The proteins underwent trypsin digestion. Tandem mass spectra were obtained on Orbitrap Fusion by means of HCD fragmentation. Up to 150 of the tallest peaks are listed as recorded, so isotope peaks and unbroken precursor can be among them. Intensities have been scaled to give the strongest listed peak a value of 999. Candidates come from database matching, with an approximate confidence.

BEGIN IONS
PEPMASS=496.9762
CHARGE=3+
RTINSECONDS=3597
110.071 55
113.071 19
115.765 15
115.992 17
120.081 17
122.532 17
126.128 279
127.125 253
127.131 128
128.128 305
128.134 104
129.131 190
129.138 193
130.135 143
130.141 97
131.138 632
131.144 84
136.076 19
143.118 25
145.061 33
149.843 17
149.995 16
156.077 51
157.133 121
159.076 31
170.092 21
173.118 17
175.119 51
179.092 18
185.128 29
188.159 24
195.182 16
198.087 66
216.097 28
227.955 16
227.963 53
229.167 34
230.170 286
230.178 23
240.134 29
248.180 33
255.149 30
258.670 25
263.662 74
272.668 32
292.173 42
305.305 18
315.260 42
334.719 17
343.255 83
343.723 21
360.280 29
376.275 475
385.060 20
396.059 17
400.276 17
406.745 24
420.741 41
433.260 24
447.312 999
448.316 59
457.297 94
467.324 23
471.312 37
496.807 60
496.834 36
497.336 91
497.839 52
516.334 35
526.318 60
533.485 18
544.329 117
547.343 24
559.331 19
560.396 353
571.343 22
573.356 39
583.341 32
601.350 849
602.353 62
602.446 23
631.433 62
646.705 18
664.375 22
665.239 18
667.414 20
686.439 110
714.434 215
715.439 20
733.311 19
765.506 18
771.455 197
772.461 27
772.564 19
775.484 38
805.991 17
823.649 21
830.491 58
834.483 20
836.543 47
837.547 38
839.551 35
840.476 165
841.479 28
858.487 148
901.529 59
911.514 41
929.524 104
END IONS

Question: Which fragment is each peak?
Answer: 376.275 [y1 +K[+229.1629]] | 447.312 [y2 +A] | 560.396 [y3 +I] | 631.433 [y4 +A] | 775.484 [y6 +GS] | 343.255 [b1 +[+229.1629]-L] | 457.297 [b2 +N] | 544.329 [b3 +S] | 601.350 [b4 +G] | 714.434 [b5 +I] | 771.455 [b6 +G] | 858.487 [b7 +S] | 929.524 [b8 +A] | 526.318 [b3-H2O] | 583.341 [b4-H2O] | 840.476 [b7-H2O] | 911.514 [b8-H2O] | 315.260 [a1] | 516.334 [a3] | 573.356 [a4] | 686.439 [a5] | 830.491 [a7] | 901.529 [a8] | 145.061 [int SG] | 157.133 [int AI-CO] | 159.076 [int SA] | 185.128 [int AI] | 198.087 [int GSA-H2O] | 216.097 [int GSA] | 230.170 [intact tag] | 126.128 [reporter] | 127.125 [reporter] | 127.131 [reporter] | 128.128 [reporter] | 128.134 [reporter] | 129.131 [reporter] | 129.138 [reporter] | 130.135 [reporter] | 130.141 [reporter] | 131.138 [reporter] | 131.144 [reporter] | 448.316 [y2 13C] | 602.353 [b4 13C] | 715.439 [b5 13C] | 772.461 [b6 13C] | 841.479 [b7-H2O 13C]

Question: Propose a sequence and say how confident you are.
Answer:
* [+229.1629]-LNSGIGSAIAK[+229.1629] (99%)